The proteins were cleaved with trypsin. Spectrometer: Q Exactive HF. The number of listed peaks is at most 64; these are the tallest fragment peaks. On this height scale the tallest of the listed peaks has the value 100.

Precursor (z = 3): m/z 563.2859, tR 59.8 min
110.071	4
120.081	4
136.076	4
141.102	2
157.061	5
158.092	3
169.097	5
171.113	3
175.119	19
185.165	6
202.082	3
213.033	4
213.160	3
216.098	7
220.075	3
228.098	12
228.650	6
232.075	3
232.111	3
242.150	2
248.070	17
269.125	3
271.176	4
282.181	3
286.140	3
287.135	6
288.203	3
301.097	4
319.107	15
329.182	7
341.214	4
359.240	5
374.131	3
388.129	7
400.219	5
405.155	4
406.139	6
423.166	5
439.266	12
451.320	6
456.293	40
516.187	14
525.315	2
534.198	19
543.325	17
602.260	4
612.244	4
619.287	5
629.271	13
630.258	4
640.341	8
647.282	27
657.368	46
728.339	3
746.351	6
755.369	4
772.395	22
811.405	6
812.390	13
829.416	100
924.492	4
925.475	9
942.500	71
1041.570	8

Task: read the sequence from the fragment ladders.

Precursor (3+) at m/z 563.2859: neutral mass 1686.836 Da.

Reading the y ions from the C-terminus, with water plus a proton (19.018) as the start:
y1 175.119: +156.101 = R
y2 288.203: +113.084 = L/I
y3 359.240: +71.037 = A
y4 456.293: +97.053 = P
y5 543.325: +87.032 = S
y6 657.368: +114.043 = N
y7 772.395: +115.027 = D
y8 829.416: +57.021 = G
y9 942.500: +113.084 = L/I
y10 1041.570: +99.070 = V
Subtract the last y ion from the whole peptide (MH+): 646.27 = an unresolved gap

The b series goes from the N-terminus, and its starting value is a proton (1.007):
b2 248.070: +247.063 = a gap that could be C(+57.02) + S
b3 319.107: +71.037 = A
b4 406.139: +87.032 = S
b5 534.198: +128.059 = Q
b6 647.282: +113.084 = L/I
b7 746.351: +99.069 = V

Together the steps give {247.063}ASQLVLGDNSPALR, with each open stretch written as its mass. Leu and Ile weigh the same, so both are written L.

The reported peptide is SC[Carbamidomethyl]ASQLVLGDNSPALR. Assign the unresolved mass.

247.063 = SC[Carbamidomethyl] (calculated 247.063)
Its calculated mass is 1686.836 Da, and the precursor gives 1686.836.

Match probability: 99%
Peak labels: 141.102 -> int. PA-28, 158.092 -> y1-17, 169.097 -> int. PA, 171.113 -> int. LG, 175.119 -> y1, 185.165 -> int. LV-28, 202.082 -> int. NS, 213.160 -> int. LV, 216.098 -> int. SQ, 220.075 -> a2, 228.650 -> y4^2, 232.075 -> int. C[Carbamidomethyl]A, 242.150 -> int. QL, 248.070 -> b2, 269.125 -> int. ASQ-18, 271.176 -> y2-17, 282.181 -> int. PAL, 286.140 -> int. LGD, 287.135 -> int. ASQ, 288.203 -> y2, 301.097 -> b3-18, 319.107 -> b3, 329.182 -> int. SQL, 359.240 -> y3, 374.131 -> int. GDNS, 388.129 -> b4-18, 400.219 -> int. ASQL, 406.139 -> b4, 439.266 -> y4-17, 456.293 -> y4, 516.187 -> b5-18, 525.315 -> y5-18, 534.198 -> b5, 543.325 -> y5, 619.287 -> a6, 629.271 -> b6-18, 630.258 -> b6-17, 640.341 -> y6-17, 647.282 -> b6, 657.368 -> y6, 728.339 -> b7-18, 746.351 -> b7, 755.369 -> y7-17, 772.395 -> y7, 811.405 -> y8-18, 812.390 -> y8-17, 829.416 -> y8, 924.492 -> y9-18, 925.475 -> y9-17, 942.500 -> y9, 1041.570 -> y10